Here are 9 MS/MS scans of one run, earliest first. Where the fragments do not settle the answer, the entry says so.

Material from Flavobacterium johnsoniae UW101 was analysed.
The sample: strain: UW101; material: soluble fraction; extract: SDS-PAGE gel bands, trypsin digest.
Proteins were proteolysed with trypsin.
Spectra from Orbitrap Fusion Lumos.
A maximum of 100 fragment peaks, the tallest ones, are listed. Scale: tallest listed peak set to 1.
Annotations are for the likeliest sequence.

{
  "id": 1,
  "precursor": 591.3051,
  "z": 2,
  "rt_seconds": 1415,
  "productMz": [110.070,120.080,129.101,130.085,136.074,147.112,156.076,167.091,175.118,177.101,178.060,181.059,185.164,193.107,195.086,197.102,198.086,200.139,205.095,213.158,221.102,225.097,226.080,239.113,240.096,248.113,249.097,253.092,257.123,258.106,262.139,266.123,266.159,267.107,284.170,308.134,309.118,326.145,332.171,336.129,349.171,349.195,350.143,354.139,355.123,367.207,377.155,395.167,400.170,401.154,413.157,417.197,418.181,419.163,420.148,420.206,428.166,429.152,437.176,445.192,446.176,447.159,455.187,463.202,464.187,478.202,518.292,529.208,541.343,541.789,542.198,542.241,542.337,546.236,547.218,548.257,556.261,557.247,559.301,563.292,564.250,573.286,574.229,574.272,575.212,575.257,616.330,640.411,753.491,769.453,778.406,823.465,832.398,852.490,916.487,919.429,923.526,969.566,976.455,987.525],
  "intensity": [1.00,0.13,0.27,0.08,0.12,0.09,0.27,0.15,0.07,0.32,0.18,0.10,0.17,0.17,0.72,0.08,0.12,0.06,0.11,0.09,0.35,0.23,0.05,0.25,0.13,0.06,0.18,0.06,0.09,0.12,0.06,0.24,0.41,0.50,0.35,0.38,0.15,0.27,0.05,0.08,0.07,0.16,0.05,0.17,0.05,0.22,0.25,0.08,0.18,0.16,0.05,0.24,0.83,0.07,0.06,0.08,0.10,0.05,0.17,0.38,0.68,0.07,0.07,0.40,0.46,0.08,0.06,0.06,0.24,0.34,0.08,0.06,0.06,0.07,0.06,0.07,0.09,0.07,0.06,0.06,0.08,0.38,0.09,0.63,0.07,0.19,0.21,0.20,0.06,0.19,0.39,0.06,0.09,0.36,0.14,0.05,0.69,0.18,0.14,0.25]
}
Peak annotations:
immonium H 110.070
a2 167.091
b2 195.086
b3-H2O 248.113
b3 266.123
b4 413.157
b5-CH4SO 478.202
y5 541.343
b5 542.198
y6 640.411
y7 769.453
y8-CH4SO 852.490
y8 916.487
y9-CH4SO 923.526
y9 987.525
Match: GHAM[Oxidation]EVGPLAR[Dimethyl] (prob. 30%)

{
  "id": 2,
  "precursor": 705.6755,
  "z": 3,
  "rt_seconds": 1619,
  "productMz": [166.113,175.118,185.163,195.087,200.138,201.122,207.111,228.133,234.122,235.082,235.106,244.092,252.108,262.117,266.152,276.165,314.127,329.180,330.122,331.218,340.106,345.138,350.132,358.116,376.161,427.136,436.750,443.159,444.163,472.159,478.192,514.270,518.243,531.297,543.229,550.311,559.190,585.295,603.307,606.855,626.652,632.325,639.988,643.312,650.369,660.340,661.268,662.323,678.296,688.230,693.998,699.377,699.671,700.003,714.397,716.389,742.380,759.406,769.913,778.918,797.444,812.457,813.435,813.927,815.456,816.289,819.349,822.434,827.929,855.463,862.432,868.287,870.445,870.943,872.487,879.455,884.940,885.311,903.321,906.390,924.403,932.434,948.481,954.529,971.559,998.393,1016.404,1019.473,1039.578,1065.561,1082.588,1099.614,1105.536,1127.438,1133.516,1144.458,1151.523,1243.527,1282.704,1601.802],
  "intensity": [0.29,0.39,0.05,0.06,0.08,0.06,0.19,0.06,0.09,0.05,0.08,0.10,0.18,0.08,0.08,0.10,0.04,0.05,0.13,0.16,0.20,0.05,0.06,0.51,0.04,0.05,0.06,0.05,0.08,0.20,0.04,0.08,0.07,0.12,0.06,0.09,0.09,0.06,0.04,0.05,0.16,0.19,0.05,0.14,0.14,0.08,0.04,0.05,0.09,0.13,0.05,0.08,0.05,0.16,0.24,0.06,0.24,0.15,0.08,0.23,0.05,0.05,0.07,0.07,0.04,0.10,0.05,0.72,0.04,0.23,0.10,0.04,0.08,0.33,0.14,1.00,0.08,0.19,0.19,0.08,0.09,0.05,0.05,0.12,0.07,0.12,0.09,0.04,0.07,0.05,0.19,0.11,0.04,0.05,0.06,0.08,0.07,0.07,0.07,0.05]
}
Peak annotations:
y2 2+ 166.113
y1 175.118
internal-GH 195.087
internal-QV-CO 200.138
internal-SI 201.122
internal-QV 228.133
internal-HN 252.108
y4 2+ 266.152
internal-QSI 329.180
a3 330.122
y2 331.218
b3-H2O 340.106
internal-SEQ 345.138
b3 358.116
y7 2+ 436.750
b8-H2O 2+ 443.159
a4 444.163
b4 472.159
y4-NH3 514.270
y4 531.297
y9 2+ 550.311
b5 559.190
y10 2+ 606.855
y16 3+ 632.325
y5-NH3 643.312
y11 2+ 650.369
y5 660.340
b6 688.230
precursor-H2O 3+ 699.671
precursor-NH3 3+ 700.003
y12 2+ 714.397
y6-NH3 742.380
y6 759.406
y13-H2O 2+ 769.913
y13 2+ 778.918
y14-H2O 2+ 813.435
y14-NH3 2+ 813.927
b7 816.289
y14 2+ 822.434
y7-NH3 855.463
y15-H2O 2+ 870.445
y15-NH3 2+ 870.943
y7 872.487
y15 2+ 879.455
b8-H2O 885.311
b8 903.321
y8-NH3 954.529
y8 971.559
b9-H2O 998.393
b9 1016.404
y9-NH3 1082.588
y9 1099.614
b10-NH3 1127.438
b10 1144.458
b11 1243.527
y11-NH3 1282.704
Match: M[Dioxidation]GHNSEQSIQVIVEAERR (prob. 90%)
Elemental formula: C85H143N29O32S | Matched intensity: 76% | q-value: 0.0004 | Species: Flavobacterium johnsoniae

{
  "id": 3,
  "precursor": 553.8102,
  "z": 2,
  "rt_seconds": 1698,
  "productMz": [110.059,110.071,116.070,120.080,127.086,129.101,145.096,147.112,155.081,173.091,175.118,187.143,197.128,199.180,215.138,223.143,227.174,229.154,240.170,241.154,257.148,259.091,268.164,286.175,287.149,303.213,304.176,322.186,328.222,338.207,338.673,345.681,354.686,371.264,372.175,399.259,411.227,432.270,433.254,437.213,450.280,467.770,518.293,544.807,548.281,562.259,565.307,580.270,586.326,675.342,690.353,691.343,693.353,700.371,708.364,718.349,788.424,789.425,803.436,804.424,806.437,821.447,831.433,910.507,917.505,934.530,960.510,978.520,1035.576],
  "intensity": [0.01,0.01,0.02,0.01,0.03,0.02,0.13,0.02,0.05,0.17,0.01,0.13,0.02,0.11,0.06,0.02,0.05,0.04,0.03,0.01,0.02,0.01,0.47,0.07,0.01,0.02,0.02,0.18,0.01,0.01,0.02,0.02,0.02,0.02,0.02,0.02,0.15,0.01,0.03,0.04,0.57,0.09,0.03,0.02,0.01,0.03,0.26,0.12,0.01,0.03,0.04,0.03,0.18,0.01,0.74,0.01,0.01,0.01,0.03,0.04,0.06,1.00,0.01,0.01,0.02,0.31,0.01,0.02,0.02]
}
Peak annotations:
immonium F 120.080
y1-H2O 129.101
a2 145.096
y1 147.112
b2-H2O 155.081
b2 173.091
internal-TI-CO 187.143
internal-TI-H2O 197.128
internal-IL-CO 199.180
internal-TI 215.138
internal-IL 227.174
internal-LE[Methyl]-CO 229.154
internal-LE[Methyl] 257.148
internal-E[Methyl]D 259.091
b3-H2O 268.164
b3 286.175
y2 303.213
internal-FR 304.176
internal-TIL 328.222
y5-H2O 2+ 345.681
y5 2+ 354.686
a4 371.264
internal-LE[Methyl]D 372.175
b4 399.259
y6 2+ 411.227
y3-H2O 432.270
y3-NH3 433.254
y3 450.280
y7 2+ 467.770
y8 2+ 518.293
precursor-H2O 2+ 544.807
y4-NH3 548.281
internal-E[Methyl]DFR 562.259
y4 565.307
y5-H2O 690.353
y5-NH3 691.343
y5 708.364
y6-H2O 803.436
y6 821.447
y7-NH3 917.505
y7 934.530
b8 960.510
y8 1035.576
Match: ATILE[Methyl]DFRK (prob. 90%)
Elemental formula: C50H83N13O15 | Matched intensity: 84% | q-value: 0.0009 | Species: Flavobacterium johnsoniae

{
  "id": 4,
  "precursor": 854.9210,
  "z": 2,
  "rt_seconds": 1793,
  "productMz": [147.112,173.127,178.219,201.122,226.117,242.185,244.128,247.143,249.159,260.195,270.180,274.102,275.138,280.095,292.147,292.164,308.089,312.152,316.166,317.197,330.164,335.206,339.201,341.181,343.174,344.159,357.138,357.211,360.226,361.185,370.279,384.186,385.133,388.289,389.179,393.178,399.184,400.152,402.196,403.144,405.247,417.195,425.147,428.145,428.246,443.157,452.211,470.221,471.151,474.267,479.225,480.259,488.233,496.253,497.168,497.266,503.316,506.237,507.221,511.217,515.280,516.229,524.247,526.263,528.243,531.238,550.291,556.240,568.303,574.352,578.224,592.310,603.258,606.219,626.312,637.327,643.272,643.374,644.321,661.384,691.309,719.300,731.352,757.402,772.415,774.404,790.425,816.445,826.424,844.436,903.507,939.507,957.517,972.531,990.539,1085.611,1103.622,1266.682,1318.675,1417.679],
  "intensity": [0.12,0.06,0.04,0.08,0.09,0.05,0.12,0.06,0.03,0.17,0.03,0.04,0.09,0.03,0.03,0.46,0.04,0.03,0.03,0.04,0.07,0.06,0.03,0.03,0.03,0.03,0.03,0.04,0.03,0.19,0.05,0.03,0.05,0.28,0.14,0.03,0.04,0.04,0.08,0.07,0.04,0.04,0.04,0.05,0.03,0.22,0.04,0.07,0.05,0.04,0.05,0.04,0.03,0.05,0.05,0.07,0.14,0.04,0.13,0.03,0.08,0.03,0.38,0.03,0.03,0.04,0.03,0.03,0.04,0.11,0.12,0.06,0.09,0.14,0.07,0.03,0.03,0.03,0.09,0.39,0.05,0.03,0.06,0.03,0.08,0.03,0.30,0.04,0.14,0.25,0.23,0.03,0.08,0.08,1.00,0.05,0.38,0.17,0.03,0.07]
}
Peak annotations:
y1 147.112
internal-IS-CO 173.127
internal-IS 201.122
y2-H2O 242.185
internal-DK 244.128
y2 260.195
internal-SAD 274.102
b2-NH3 275.138
internal-KC[Trioxidation] 280.095
b2 292.164
internal-SLE-H2O 312.152
internal-SLE 330.164
internal-DKL 357.211
y3-H2O 370.279
y3 388.289
internal-SADK 402.196
internal-ESAD 403.144
internal-SLES 417.195
b3-H2O 425.147
internal-C[Trioxidation]YI 428.145
internal-ADKL 428.246
b3 443.157
y4 503.316
internal-KC[Trioxidation]YI 556.240
y5 574.352
a4 578.224
b4 606.219
y6-H2O 643.374
y6 661.384
a5 691.309
b5 719.300
y7-H2O 772.415
y7 790.425
y8 903.507
y9-H2O 972.531
y9 990.539
y10-H2O 1085.611
y10 1103.622
y11 1266.682
y12 1417.679
Match: YKC[Trioxidation]YISLESADKLK (prob. 90%)
Elemental formula: C75H121N17O26S | Matched intensity: 61% | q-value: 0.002 | Species: Flavobacterium johnsoniae

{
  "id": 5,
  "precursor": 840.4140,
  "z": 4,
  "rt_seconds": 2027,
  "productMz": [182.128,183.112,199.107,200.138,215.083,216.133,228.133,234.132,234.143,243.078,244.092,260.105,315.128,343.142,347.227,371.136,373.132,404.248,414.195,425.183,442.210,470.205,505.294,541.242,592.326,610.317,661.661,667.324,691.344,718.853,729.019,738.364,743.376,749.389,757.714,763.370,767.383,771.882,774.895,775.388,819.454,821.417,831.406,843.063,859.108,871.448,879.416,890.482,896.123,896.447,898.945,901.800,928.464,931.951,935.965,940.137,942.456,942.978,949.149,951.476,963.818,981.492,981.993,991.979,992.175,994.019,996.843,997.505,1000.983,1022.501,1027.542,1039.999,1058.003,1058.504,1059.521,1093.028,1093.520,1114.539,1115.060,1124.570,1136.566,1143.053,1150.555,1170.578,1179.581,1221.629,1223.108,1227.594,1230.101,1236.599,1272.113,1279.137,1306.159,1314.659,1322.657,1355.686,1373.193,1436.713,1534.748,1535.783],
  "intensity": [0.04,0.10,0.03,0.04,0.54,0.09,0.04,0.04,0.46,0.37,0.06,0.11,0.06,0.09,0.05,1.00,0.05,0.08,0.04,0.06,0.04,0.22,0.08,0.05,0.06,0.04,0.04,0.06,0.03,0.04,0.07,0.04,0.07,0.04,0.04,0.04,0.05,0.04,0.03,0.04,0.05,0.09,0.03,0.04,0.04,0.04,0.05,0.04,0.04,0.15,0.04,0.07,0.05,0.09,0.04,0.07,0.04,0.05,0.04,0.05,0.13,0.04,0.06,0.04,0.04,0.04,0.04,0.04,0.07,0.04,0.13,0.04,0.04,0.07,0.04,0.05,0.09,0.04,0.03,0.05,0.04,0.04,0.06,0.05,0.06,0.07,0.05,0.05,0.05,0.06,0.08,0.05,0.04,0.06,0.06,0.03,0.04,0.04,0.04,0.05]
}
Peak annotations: no assignments
Match: unidentified

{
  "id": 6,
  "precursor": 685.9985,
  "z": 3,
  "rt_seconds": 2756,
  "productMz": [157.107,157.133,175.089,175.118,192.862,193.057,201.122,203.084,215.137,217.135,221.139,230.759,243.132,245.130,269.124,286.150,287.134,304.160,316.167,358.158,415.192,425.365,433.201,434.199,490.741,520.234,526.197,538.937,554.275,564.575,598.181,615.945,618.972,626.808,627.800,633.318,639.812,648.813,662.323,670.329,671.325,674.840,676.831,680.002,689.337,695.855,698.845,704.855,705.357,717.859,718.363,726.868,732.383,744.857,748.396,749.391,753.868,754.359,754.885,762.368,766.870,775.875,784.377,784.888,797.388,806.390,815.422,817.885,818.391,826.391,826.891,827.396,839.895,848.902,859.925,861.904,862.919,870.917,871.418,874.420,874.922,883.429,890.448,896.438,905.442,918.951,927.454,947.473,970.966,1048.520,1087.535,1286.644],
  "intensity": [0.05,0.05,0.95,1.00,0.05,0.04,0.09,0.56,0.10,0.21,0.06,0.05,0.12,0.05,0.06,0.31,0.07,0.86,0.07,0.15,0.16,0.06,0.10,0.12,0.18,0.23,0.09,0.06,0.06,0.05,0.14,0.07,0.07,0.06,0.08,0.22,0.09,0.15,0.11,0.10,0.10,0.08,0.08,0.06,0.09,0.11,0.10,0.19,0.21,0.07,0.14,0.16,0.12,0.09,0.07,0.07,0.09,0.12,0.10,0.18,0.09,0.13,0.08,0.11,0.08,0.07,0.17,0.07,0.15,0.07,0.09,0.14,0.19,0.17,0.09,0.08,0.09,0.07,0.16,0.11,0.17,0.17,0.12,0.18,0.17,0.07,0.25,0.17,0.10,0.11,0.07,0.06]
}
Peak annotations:
y1-H2O 157.107
a2 175.089
y1 175.118
internal-TV 201.122
b2 203.084
internal-LT 215.137
internal-ML-CO 217.135
internal-LE 243.132
internal-ML 245.130
y2-H2O 286.150
y2-NH3 287.134
y2 304.160
b3 316.167
y3-H2O 415.192
y3 433.201
y4 520.234
b5 598.181
y5 633.318
y18 3+ 662.323
precursor-H2O 3+ 680.002
y6 732.383
y15-H2O 2+ 797.388
y15 2+ 806.390
y7-H2O 815.422
y16-H2O 2+ 861.904
y16 2+ 870.917
y8 890.448
y17-NH3 2+ 918.951
y17 2+ 927.454
y9 947.473
y10 1048.520
Match: AMLEDIAILTGGTVISEER, carrying a calcium ion in place of two protons (+37.947 Da) at an undetermined site (prob. 90%)
Species: Flavobacterium johnsoniae

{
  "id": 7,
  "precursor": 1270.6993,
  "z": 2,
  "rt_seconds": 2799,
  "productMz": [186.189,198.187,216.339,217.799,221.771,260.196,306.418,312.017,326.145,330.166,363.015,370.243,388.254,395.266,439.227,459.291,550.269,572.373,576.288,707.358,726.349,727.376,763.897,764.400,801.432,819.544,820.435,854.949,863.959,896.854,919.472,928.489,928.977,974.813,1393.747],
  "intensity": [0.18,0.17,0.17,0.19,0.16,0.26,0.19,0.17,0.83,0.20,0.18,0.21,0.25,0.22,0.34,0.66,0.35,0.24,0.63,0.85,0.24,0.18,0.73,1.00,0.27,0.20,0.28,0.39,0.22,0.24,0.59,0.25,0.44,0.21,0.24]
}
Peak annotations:
y2 260.196
b3 326.145
internal-LSE 330.166
y3-H2O 370.243
y3 388.254
b4 439.227
y4 459.291
y5 572.373
b5 576.288
b13 2+ 707.358
b14 2+ 763.897
b14 2+ 13C 764.400
b7 801.432
b15 2+ 820.435
b16-H2O 2+ 854.949
b16 2+ 863.959
b17-H2O 2+ 919.472
b17 2+ 928.489
Match: [Delta:H(2)C(2)]-NQGLHPKPIDSAELLSEIIAQIK (prob. 85%)
Matched intensity: 69% | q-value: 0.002 | Species: Flavobacterium johnsoniae

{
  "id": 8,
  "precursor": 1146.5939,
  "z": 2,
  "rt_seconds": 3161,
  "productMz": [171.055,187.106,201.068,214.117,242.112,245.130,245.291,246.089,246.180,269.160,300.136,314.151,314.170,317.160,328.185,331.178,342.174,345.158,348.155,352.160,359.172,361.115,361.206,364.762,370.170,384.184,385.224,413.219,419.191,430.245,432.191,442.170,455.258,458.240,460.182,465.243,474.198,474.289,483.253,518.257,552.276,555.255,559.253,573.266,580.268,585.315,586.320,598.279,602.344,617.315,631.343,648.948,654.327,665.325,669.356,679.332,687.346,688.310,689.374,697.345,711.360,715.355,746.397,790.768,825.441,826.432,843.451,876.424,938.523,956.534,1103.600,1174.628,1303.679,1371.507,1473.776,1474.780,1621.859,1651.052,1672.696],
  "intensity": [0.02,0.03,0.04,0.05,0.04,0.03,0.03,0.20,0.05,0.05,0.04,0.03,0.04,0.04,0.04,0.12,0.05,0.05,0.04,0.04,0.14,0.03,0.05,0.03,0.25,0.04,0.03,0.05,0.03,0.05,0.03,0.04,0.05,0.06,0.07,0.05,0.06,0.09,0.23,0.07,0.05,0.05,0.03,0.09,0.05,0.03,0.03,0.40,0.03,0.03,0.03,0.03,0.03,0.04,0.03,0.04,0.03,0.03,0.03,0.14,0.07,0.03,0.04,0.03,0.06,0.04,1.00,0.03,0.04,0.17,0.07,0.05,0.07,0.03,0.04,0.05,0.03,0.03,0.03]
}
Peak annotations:
internal-PGS 242.112
internal-MI 245.130
b3 246.089
y2 246.180
internal-VDV 314.170
internal-IVD 328.185
a4 331.178
internal-EAF 348.155
b4 359.172
y3 361.206
internal-PGSQ 370.170
internal-DVFG 419.191
a5 430.245
b5 458.240
y4 474.289
internal-PGSQI 483.253
b6-H2O 555.255
b6 573.266
y5-NH3 585.315
internal-PGSQID 598.279
y5 602.344
b7-H2O 654.327
y6 689.374
y7 746.397
y8-H2O 825.441
y8-NH3 826.432
y8 843.451
b9 876.424
y9-H2O 938.523
y9 956.534
y10 1103.600
y11 1174.628
y12 1303.679
y14 1473.776
y14 13C 1474.780
Match: GGMIVDVFGIEAFLPGSQIDVK (prob. 99%)
Elemental formula: C105H166N24O31S | Matched intensity: 67% | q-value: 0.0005 | Species: Flavobacterium johnsoniae

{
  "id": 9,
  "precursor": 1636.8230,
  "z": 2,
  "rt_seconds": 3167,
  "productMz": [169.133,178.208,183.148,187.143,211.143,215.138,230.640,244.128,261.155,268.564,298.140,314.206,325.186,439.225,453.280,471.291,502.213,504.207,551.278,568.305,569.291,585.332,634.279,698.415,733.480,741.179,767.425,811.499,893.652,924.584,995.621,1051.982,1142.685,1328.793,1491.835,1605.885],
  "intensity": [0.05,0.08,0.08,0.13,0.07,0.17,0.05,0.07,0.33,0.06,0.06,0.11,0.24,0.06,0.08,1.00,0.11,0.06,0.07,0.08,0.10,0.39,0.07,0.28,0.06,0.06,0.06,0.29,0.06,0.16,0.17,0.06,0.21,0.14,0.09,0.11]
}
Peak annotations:
internal-PI-CO 183.148
a2 187.143
internal-PI 211.143
b2 215.138
y2-NH3 244.128
y2 261.155
b3 314.206
internal-LNP 325.186
internal-NPIN 439.225
y4-H2O 453.280
y4 471.291
internal-QDM[Oxidation]I 504.207
y5-NH3 568.305
b6-H2O 569.291
y5 585.332
y6 698.415
y7 811.499
y8 924.584
y9 995.621
y10 1142.685
y12 1328.793
y14 1605.885
Match: TIVSEGIDANYQDM[Oxidation]INYSVFALILNPINK selected as M+1 (prob. 90%)
Elemental formula: C147H231N35O47S | Matched intensity: 82% | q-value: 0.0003 | Species: Flavobacterium johnsoniae